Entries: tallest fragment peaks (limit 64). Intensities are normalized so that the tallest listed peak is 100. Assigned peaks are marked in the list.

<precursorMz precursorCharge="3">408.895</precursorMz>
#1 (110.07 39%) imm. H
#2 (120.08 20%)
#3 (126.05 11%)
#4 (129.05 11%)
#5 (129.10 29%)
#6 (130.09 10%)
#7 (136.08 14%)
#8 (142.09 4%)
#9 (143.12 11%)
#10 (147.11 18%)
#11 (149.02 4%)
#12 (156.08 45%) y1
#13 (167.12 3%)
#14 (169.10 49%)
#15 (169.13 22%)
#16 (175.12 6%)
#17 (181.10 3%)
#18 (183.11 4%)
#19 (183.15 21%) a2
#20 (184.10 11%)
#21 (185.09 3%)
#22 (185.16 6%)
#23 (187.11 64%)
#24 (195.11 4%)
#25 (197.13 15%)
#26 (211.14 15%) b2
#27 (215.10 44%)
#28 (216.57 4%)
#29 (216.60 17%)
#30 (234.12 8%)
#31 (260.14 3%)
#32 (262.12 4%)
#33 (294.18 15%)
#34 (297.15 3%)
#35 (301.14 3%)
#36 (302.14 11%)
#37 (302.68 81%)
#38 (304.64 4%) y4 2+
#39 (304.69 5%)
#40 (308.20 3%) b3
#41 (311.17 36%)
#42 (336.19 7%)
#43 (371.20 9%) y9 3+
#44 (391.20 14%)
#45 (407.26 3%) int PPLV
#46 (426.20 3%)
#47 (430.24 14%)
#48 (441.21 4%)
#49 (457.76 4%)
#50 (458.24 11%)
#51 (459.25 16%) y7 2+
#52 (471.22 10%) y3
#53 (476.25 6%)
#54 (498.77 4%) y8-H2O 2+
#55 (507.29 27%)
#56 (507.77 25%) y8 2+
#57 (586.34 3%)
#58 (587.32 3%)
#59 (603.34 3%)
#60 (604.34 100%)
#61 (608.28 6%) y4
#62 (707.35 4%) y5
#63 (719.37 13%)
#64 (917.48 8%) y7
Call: IPPPLVHSK[+100.0160]H
Posterior probability: 99%
PTMs: succinylation on K9
Formula: C57H89N15O15
Calculated monoisotopic mass: 1223.6663 Da
Share of listed intensity explained: 21%
Cleavages seen: 7 of 9
Observed mass: 1223.663 Da
Residues whose order the peaks leave open: P4-L5, S8-K9

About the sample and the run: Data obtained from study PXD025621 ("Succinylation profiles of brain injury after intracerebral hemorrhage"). Sample from Mus musculus. Recorded for this sample: strain: C57BL/6; material: brain tissue; treatment: sham (saline injection); time: 3 days after surgery; extract: succinyllysine-enriched peptides. Digestion protease: trypsin. Instrument: Q Exactive HF (fragmentation by HCD).